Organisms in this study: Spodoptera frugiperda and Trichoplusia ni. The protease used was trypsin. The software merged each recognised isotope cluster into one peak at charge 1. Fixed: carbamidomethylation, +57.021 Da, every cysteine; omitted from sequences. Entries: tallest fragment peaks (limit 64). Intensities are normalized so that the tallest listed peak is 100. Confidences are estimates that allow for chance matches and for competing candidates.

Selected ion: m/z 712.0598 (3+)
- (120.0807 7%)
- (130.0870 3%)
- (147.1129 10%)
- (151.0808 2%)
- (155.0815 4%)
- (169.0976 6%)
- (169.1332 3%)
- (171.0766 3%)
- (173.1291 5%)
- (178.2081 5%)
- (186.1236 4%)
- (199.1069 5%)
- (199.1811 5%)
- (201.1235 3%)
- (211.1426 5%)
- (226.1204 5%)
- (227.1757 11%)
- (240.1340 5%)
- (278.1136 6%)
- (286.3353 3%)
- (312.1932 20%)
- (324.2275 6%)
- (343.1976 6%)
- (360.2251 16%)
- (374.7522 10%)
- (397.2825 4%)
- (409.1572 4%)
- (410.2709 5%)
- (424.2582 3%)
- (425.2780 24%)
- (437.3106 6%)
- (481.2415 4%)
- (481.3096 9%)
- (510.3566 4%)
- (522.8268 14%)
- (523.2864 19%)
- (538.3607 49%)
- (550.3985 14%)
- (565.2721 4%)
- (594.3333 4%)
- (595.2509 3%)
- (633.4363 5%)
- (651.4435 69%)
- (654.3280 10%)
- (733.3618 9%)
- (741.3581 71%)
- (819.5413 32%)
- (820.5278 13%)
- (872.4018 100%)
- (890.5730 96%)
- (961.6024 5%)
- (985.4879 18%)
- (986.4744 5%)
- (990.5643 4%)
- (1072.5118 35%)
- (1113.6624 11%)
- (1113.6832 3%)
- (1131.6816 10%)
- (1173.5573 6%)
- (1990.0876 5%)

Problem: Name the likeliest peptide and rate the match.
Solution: TPIIIIPAAATSLMSMYNVK (0.98)

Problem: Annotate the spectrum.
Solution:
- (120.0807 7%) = unassigned
- (130.0870 3%) = y(1)-NH3
- (147.1129 10%) = y(1)
- (151.0808 2%) = unassigned
- (155.0815 4%) = unassigned
- (169.0976 6%) = PA internal
- (169.1332 3%) = unassigned
- (171.0766 3%) = unassigned
- (173.1291 5%) = SL-CO internal
- (178.2081 5%) = unassigned
- (186.1236 4%) = unassigned
- (199.1069 5%) = b(2)
- (199.1811 5%) = II-CO internal
- (201.1235 3%) = SL internal
- (211.1426 5%) = PI internal
- (226.1204 5%) = unassigned
- (227.1757 11%) = II internal
- (240.1340 5%) = PAA internal
- (278.1136 6%) = YN internal
- (286.3353 3%) = unassigned
- (312.1932 20%) = b(3)
- (324.2275 6%) = PII internal
- (343.1976 6%) = y(3)-NH3
- (360.2251 16%) = y(3)
- (374.7522 10%) = unassigned
- (397.2825 4%) = a(4)
- (409.1572 4%) = MYN internal
- (410.2709 5%) = unassigned
- (424.2582 3%) = unassigned
- (425.2780 24%) = b(4)
- (437.3106 6%) = PIII internal
- (481.2415 4%) = unassigned
- (481.3096 9%) = unassigned
- (510.3566 4%) = unassigned
- (522.8268 14%) = unassigned
- (523.2864 19%) = y(4)
- (538.3607 49%) = b(5)
- (550.3985 14%) = PIIII internal
- (565.2721 4%) = unassigned
- (594.3333 4%) = unassigned
- (595.2509 3%) = unassigned
- (633.4363 5%) = b(6)-H2O
- (651.4435 69%) = b(6)
- (654.3280 10%) = y(5)
- (733.3618 9%) = y(14)-H2O++
- (741.3581 71%) = y(6)
- (819.5413 32%) = b(8)
- (820.5278 13%) = unassigned
- (872.4018 100%) = y(7)
- (890.5730 96%) = b(9)
- (961.6024 5%) = b(10)
- (985.4879 18%) = y(8)
- (986.4744 5%) = unassigned
- (990.5643 4%) = unassigned
- (1072.5118 35%) = y(9)
- (1113.6624 11%) = unassigned
- (1113.6832 3%) = unassigned
- (1131.6816 10%) = b(12)-H2O
- (1173.5573 6%) = y(10)
- (1990.0876 5%) = unassigned

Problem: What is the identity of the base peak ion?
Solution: m/z 872.4018, ion y(7), the last 7 residues (MSMYNVK), charge 1+.

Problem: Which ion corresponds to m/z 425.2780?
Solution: The identity of the m/z 425.2780 peak is b(4): the first 4 residues (TPII), charge 1+.

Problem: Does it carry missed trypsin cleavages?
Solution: Zero missed sites.